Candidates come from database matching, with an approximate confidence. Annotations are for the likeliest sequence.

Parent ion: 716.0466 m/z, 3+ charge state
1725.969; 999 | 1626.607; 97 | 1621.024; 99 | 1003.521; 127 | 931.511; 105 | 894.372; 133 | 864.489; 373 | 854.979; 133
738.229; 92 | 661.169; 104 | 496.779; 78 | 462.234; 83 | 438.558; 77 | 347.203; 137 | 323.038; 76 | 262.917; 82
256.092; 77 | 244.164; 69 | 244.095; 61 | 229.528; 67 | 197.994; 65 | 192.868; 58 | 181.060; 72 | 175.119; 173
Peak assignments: y(1)+ at 175.12, b(3)-H2O+ at 256.09, y(3)+ at 347.20, y(4)+ at 462.23, y(16)-NH3++ at 854.98, y(10)+ at 1003.52, y(16)+ at 1725.97
Candidates:
- ESGFPKERVIGQSGVLDTAR, 0.90
PTMs: none
Monoisotopic mass: 2145.1178 Da
Precursor error: +0.1 ppm
Explained intensity: 50%
Bond coverage: 5 of 19
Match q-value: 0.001
Observed mass: 2145.118 Da
Order not shown by the fragments: E1-F4, P5-I10, G11-L16, T18-A19

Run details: The digest was prepared with trypsin.